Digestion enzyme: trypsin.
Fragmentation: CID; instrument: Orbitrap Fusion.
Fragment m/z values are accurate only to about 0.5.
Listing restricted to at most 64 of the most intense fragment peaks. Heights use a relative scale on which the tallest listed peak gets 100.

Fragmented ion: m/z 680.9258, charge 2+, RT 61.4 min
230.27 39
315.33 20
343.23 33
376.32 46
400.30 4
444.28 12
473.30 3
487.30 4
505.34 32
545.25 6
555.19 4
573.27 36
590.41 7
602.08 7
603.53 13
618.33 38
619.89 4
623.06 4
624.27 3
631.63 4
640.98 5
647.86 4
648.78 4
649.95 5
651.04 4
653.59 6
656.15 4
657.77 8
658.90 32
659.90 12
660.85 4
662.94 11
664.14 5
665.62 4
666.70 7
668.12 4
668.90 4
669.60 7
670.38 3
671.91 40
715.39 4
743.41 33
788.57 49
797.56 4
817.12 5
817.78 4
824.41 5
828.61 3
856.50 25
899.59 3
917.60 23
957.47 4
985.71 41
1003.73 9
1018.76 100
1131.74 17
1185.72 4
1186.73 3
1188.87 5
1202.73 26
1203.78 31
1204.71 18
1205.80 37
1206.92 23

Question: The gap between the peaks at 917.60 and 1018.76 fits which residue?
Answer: gap=101.16; residue=threonine (T); residue mass=101.05

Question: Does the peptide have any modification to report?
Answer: Yes, it carries a TMT 6/10/11-plex tag on the N-terminus, acetylation on K4 and a TMT 6/10/11-plex tag on K7.

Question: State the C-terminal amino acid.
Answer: K, lysine.

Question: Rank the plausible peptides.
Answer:
#1 [TMT6plex]-ITEK[Acetyl]LEK[TMT6plex]	0.99

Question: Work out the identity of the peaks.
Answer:
mz,ion
376.32,y1
505.34,y2
618.33,y3
788.57,y4
917.60,y5
1018.76,y6
343.23,b1
444.28,b2
573.27,b3
743.41,b4
856.50,b5
985.71,b6
487.30,y2-H2O
899.59,y5-H2O
315.33,a1
545.25,a3
828.61,a5
671.91,p-H2O^2

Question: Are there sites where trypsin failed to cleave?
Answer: No site was missed.

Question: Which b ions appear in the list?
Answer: b1, b2, b3, b4, b5 and b6.

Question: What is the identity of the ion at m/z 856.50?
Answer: m/z 856.50 corresponds to b5, i.e. the first 5 residues (ITEKL), charge 1+.